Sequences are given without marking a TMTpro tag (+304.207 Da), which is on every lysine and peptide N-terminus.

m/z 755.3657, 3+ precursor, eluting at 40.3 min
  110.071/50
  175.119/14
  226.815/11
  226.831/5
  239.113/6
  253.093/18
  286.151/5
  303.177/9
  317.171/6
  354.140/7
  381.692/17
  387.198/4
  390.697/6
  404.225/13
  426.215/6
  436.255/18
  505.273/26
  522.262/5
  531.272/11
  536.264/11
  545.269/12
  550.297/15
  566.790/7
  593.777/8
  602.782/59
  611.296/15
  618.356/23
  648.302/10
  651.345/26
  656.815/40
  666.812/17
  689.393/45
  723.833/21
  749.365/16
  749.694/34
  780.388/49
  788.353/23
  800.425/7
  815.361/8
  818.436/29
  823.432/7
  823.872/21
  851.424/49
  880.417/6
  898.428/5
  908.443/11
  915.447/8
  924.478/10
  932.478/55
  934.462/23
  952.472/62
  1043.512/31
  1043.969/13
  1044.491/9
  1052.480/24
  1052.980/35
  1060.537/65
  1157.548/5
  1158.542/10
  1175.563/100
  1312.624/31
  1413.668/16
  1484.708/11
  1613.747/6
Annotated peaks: 175.119 y(1) +R, 303.177 y(3) +GA, 404.225 y(4) +T, 505.273 y(5) +T, 618.356 y(6) +L, 689.393 y(7) +A, 818.436 y(8) +E, 932.478 y(9) +N, 1060.537 y(10) +Q, 1175.563 y(11) +D, 1312.624 y(12) +H, 656.815 y(12)^2, 1413.668 y(13) +T, 1484.708 y(14) +A, 1613.747 y(15) +E, 436.255 b(1) +M, 550.297 b(2) +N, 651.345 b(3) +T, 780.388 b(4) +E, 851.424 b(5) +A, 952.472 b(6) +T, 545.269 b(7)^2 +H, 602.782 b(8)^2 +D, 666.812 b(9)^2 +Q, 723.833 b(10)^2 +N, 788.353 b(11)^2 +E, 823.872 b(12)^2 +A, 880.417 b(13)^2 +L, 286.151 y(3)-NH3, 387.198 y(4)-NH3, 800.425 y(8)-H2O, 915.447 y(9)-NH3, 1043.512 y(10)-NH3, 522.262 y(10)-NH3^2, 1157.548 y(11)-H2O, 1158.542 y(11)-NH3, 648.302 y(12)-NH3^2, 934.462 b(6)-H2O, 536.264 b(7)-H2O^2, 593.777 b(8)-H2O^2, 815.361 b(12)-NH3^2, 823.432 a(5), 924.478 a(6), 749.365 parent-H2O^3, 749.694 parent-NH3^3, 239.113 internal TH, 253.093 internal HD, 354.140 internal THD, 110.071 Imm-H
Match: MNTEATHDQNEALTTGAR
Probability correct: 0.99
Modified residues: only the fixed ones | Elemental formula: C85[13C]7H151N27[15N]2O35S | Precursor mass error: -3.1 ppm | Share of listed intensity explained: 86% | Residues the ladder does not order: G16-A17

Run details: The protein sample was treated with trypsin for digestion. Recorded on Orbitrap Fusion Lumos.